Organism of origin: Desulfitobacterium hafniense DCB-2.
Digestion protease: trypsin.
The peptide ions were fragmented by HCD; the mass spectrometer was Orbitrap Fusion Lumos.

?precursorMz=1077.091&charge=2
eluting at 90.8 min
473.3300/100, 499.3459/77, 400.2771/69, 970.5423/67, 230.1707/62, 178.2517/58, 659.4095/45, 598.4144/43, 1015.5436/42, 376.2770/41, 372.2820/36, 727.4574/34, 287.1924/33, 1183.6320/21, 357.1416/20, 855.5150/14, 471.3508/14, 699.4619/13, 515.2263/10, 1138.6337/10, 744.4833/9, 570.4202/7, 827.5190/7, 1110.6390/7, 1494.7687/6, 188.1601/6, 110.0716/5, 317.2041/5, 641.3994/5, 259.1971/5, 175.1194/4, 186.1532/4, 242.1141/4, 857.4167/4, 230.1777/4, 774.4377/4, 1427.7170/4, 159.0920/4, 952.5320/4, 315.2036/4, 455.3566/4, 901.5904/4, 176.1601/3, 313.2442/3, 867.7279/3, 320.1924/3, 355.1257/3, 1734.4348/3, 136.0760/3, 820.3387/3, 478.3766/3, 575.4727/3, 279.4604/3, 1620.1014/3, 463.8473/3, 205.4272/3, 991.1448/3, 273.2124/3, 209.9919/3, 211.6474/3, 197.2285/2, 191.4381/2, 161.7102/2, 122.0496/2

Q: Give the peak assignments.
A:
376.2770  y_1 +K(tmt)
473.3300  y_2 +P
659.4095  y_3 +W
774.4377  y_4 +D
1015.5436  y_7 +PGS
1183.6320  y_9 +PA
287.1924  b_1 +(tmt)-G
400.2771  b_2 +I
499.3459  b_3 +V
598.4144  b_4 +V
727.4574  b_5 +E
855.5150  b_6 +Q
970.5423  b_7 +D
1138.6337  b_9 +PA
1494.7687  b_13
641.3994  y_3-H2O
952.5320  b_7-H2O
259.1971  a_1
372.2820  a_2
471.3508  a_3
570.4202  a_4
699.4619  a_5
827.5190  a_6
1110.6390  a_9
242.1141  internal-PGS
357.1416  internal-PGSD
159.0920  immonium W
230.1707  tag ion

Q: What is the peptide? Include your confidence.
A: (tmt)-GIVVEQDPAPGSDWPK(tmt), confident

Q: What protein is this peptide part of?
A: non-specific serine/threonine protein kinase (Dhaf_3844, B8FS72), residues 461 to 476.

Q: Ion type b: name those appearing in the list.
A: b1, b2, b3, b4, b5, b6, b7, b9 and b13.

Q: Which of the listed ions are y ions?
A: y1, y2, y3, y4, y7 and y9.